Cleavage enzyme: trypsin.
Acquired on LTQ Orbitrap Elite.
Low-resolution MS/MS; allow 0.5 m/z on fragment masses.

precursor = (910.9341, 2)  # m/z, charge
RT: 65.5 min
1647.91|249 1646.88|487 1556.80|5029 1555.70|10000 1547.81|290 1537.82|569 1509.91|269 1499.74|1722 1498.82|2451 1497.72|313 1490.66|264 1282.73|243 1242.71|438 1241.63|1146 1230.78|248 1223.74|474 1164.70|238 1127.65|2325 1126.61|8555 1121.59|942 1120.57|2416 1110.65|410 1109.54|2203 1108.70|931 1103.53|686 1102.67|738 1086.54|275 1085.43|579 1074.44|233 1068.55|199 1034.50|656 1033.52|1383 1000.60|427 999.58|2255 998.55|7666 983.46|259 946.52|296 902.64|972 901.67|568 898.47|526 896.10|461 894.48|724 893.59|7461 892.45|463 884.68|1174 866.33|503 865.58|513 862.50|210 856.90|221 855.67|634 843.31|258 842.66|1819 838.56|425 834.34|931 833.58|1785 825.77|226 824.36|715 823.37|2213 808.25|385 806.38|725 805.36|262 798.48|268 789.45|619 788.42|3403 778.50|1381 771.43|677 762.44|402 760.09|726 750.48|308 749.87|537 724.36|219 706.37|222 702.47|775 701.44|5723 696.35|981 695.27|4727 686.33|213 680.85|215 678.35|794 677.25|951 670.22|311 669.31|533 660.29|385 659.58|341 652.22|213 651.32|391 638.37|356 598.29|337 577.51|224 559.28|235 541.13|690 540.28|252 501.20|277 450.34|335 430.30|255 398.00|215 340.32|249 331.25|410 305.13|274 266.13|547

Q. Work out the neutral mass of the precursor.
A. The neutral mass is 1819.854 Da, from (m/z − 1.00728) × 2.

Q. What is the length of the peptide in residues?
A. Peptide length = 16 residues.

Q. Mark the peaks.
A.
ion	m/z
y3	331.25
y6	701.44
y7	788.42
y9	998.55
y10	1126.61
y11	1241.63
y13	1498.82
y13(2+)	749.87
y14	1555.70
y14(2+)	778.50
y15(2+)	842.66
b2	266.13
b6	695.27
b7	823.37
b9	1033.52
b10	1120.57
b13	1490.66
b14	1547.81
b15	1646.88
y7-NH3	771.43
y10-H2O	1108.70
y10-NH3	1109.54
y14-H2O	1537.82
y15-H2O(2+)	833.58
b3-H2O	305.13
b6-H2O	677.25
b7-H2O	805.36
b7-NH3	806.38
b6 isotope	696.35
y6 isotope	702.47
y7 isotope	789.45
b7 isotope	824.36
y9 isotope	999.58
b9 isotope	1034.50
y10-NH3 isotope	1110.65
b10 isotope	1121.59
y10 isotope	1127.65
y11 isotope	1242.71
y13 isotope	1499.74
y14 isotope	1556.80
b15 isotope	1647.91

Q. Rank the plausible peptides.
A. HQGPC(+57.02)DQPLSPC(+57.02)LGVR
Reliability: secure

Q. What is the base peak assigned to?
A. The peak at m/z 1555.70 belongs to y14, i.e. the last 14 residues (GPCDQPLSPCLGVR), charge 1+.